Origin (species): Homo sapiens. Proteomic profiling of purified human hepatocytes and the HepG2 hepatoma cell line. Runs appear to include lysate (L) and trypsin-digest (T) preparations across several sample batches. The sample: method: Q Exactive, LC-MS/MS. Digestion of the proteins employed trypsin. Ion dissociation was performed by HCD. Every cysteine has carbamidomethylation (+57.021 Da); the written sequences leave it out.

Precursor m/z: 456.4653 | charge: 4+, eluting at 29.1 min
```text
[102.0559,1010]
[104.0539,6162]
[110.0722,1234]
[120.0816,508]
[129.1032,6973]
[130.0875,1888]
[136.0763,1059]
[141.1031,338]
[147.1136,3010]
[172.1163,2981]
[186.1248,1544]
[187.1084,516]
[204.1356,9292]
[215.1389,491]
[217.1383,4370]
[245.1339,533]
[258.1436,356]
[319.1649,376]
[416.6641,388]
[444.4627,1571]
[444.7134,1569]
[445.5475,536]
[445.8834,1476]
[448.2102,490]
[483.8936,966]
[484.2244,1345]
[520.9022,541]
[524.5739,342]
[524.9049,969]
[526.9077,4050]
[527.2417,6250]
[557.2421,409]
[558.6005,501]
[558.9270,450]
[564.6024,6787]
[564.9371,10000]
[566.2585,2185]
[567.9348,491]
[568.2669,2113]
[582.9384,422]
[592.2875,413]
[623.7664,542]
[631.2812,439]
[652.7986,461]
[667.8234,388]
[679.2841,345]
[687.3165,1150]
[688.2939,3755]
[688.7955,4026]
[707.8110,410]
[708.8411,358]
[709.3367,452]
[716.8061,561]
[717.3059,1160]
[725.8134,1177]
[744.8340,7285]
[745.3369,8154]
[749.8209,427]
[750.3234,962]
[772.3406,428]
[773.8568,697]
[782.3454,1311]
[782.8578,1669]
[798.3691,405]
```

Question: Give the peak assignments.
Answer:
102.0559,imm E
104.0539,imm M
129.1032,y1-H2O
130.0875,y1-NH3
147.1136,y1
186.1248,y2-H2O
187.1084,y2-NH3
204.1356,y2
217.1383,a2
245.1339,b2
319.1649,y3
445.5475,y11+++
448.2102,y4
483.8936,y12+++
484.2244,y12+++ 13C
526.9077,y13+++
527.2417,y13+++ 13C
564.6024,y14+++
564.9371,y14+++ 13C
667.8234,y11++

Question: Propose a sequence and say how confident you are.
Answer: MLEDSQRRTEEEN[Deamidated]GK
Probability: 0.99

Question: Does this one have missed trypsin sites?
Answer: Missed after R7 and R8; count 2.

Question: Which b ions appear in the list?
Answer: b2.